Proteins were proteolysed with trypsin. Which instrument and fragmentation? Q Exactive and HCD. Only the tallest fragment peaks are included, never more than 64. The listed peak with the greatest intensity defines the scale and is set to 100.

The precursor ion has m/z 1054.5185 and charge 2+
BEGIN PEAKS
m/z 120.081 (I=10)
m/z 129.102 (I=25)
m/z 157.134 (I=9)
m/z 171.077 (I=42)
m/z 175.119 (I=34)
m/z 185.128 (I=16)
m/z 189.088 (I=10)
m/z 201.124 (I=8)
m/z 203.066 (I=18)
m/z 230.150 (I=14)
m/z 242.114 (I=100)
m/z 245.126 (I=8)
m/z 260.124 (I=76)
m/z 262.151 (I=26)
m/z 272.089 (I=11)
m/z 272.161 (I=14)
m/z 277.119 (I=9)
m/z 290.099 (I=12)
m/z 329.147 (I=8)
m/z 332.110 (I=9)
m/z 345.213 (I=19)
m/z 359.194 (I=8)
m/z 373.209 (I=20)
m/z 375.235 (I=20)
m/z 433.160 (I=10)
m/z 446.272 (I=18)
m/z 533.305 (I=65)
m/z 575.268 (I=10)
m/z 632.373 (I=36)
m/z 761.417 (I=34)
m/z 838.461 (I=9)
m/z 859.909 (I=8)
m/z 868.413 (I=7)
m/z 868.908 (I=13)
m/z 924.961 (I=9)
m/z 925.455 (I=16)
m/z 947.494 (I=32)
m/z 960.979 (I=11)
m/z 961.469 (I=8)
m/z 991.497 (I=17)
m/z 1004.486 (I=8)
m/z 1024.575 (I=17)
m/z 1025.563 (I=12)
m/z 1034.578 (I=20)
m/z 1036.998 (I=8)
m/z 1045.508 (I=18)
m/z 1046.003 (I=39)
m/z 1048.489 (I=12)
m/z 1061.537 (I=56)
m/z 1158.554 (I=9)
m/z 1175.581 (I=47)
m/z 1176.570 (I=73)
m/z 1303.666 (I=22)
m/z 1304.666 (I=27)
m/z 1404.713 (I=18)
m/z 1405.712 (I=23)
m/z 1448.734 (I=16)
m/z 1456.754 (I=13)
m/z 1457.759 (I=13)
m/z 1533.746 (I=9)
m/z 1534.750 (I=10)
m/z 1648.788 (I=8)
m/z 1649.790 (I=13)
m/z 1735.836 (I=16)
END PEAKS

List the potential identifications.
* TSALSDETKNNWEVSALSR 99%

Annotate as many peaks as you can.
mz,ion
242.114,b3-H2O
260.124,b3
533.305,y5
1061.537,y9
1175.581,y10
171.077,b2-H2O
1046.003,precursor-NH3^2+
632.373,y6
761.417,y7
175.119,y1
947.494,y8
1304.666,y11 isotope
262.151,y2
1405.712,y12 isotope
1303.666,y11
375.235,y3
373.209,b4
345.213,a4
203.066,int SD
446.272,y4
1404.713,y12
1045.508,precursor-H2O^2+
1735.836,y15
925.455,y16^2+ isotope
185.128,int AL
272.161,int SAL
230.150,int TK
868.908,y15^2+ isotope
1649.790,y14 isotope
189.088,b2
433.160,int SDET
575.268,b6
924.961,y16^2+
332.110,int SDE
1158.554,y10-NH3
157.134,int AL-CO
201.124,int LS
859.909,y15-NH3^2+
1648.788,y14
359.194,int ETK
245.126,y2-NH3
868.413,y15^2+